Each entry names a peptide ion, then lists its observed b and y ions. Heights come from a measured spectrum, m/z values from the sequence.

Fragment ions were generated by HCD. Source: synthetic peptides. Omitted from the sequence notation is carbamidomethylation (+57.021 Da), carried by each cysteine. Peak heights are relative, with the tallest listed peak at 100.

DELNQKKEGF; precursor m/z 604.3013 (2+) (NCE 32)
(1042.516, 2) <b9>
(985.495, 6) <b8>
(963.526, 15) <y8>
(856.452, 7) <b7>
(850.442, 42) <y7>
(736.399, 17) <y6>
(728.357, 2) <b6>
(608.340, 31) <y5>
(600.262, 7) <b5>
(546.788, 25) <y9 2+>
(521.762, 11) <b9 2+>
(493.251, 17) <b8 2+>
(482.267, 60) <y8 2+>
(480.245, 31) <y4>
(472.204, 7) <b4>
(428.730, 1) <b7 2+>
(425.725, 23) <y7 2+>
(368.703, 2) <y6 2+>
(358.161, 16) <b3>
(352.150, 3) <y3>
(245.077, 100) <b2>
(223.108, 17) <y2>
(166.086, 20) <y1>

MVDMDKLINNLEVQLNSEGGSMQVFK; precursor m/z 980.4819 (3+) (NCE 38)
(1297.651, 16) <y23 2+>
(1296.625, 15) <y12>
(1287.644, 11) <b11>
(1183.541, 28) <y11>
(1174.559, 23) <b10>
(1069.498, 34) <y10>
(1060.517, 17) <b9>
(982.466, 20) <y9>
(946.474, 38) <b8>
(853.424, 70) <y8>
(833.390, 70) <b7>
(796.402, 27) <y7>
(739.381, 11) <y6>
(720.305, 26) <b6>
(652.349, 20) <y5>
(592.211, 28) <b5>
(587.783, 24) <b10 2+>
(521.308, 31) <y4>
(393.250, 33) <y3>
(346.143, 98) <b3>
(294.181, 100) <y2>
(231.116, 70) <b2>
(197.128, 35) <y3 2+>
(147.113, 67) <y1>

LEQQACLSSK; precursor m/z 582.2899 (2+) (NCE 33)
(1050.488, 21) <y9>
(921.446, 72) <y8>
(843.403, 1) <b7>
(793.387, 66) <y7>
(730.319, 2) <b6>
(665.329, 100) <y6>
(594.292, 62) <y5>
(570.288, 5) <b5>
(525.748, 2) <y9 2+>
(499.251, 5) <b4>
(461.227, 13) <y8 2+>
(434.261, 39) <y4>
(397.197, 4) <y7 2+>
(371.193, 19) <b3>
(333.168, 3) <y6 2+>
(321.177, 67) <y3>
(297.649, 2) <y5 2+>
(243.134, 75) <b2>
(234.145, 27) <y2>
(147.113, 13) <y1>

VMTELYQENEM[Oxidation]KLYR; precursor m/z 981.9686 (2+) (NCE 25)
(1389.647, 66) <y10>
(1226.583, 95) <y9>
(1098.525, 62) <y8>
(969.482, 24) <y7>
(866.914, 100) <y13 2+>
(816.390, 20) <y12 2+>
(751.869, 58) <y11 2+>
(737.354, 42) <b6>
(726.397, 19) <y5>
(695.327, 19) <y10 2+>
(574.291, 42) <b5>
(461.206, 22) <b4>
(451.266, 42) <y3>
(338.182, 19) <y2>
(175.119, 20) <y1>

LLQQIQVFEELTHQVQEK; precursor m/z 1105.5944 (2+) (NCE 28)
(1614.812, 41) <y13>
(1486.754, 45) <y12>
(1387.685, 100) <y11>
(1240.617, 60) <y10>
(1111.574, 16) <y9>
(1032.542, 18) <b17 2+>
(992.510, 82) <y16 2+>
(928.481, 52) <y15 2+>
(869.448, 23) <y7>
(864.452, 19) <y14 2+>
(823.504, 19) <b7>
(768.400, 46) <y6>
(724.435, 14) <b6>
(631.341, 42) <y5>
(596.377, 73) <b5>
(503.282, 17) <y4>
(483.293, 66) <b4>
(404.214, 22) <y3>
(355.234, 18) <b3>

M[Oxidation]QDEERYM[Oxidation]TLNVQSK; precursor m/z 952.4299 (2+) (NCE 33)
(1216.461, 24) <b9>
(722.298, 28) <b11 2+>
(665.276, 29) <b10 2+>
(608.734, 33) <b9 2+>
(575.315, 34) <y5>
(461.272, 35) <y4>
(362.203, 69) <y3>
(234.145, 100) <y2>
(147.113, 11) <y1>

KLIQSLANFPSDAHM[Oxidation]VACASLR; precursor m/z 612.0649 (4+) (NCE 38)
(1060.503, 14) <y9>
(923.444, 28) <y8>
(868.525, 61) <b8>
(776.408, 94) <y7>
(754.482, 23) <b7>
(715.829, 100) <y13 2+>
(683.445, 29) <b6>
(677.340, 83) <y6>
(667.303, 34) <y12 2+>
(606.303, 51) <y5>
(570.361, 43) <b5>
(566.273, 12) <y10 2+>
(530.755, 24) <y9 2+>
(483.329, 12) <b4>
(477.555, 18) <y13 3+>
(446.272, 21) <y4>
(375.235, 10) <y3>
(355.270, 17) <b3>
(242.186, 9) <b2>
(175.119, 53) <y1>

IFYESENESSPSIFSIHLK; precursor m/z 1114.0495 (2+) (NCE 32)
(1674.833, 35) <y15>
(1587.801, 8) <y14>
(1458.759, 37) <y13>
(1344.716, 26) <y12>
(1215.673, 56) <y11>
(1128.641, 41) <y10>
(1041.609, 100) <y9>
(1012.426, 15) <b8>
(984.455, 9) <b17 2+>
(857.524, 8) <y7>
(744.440, 46) <y6>
(597.372, 32) <y5>
(510.340, 6) <y4>
(424.223, 30) <b3>
(397.256, 79) <y3>
(261.160, 85) <b2>
(260.197, 11) <y2>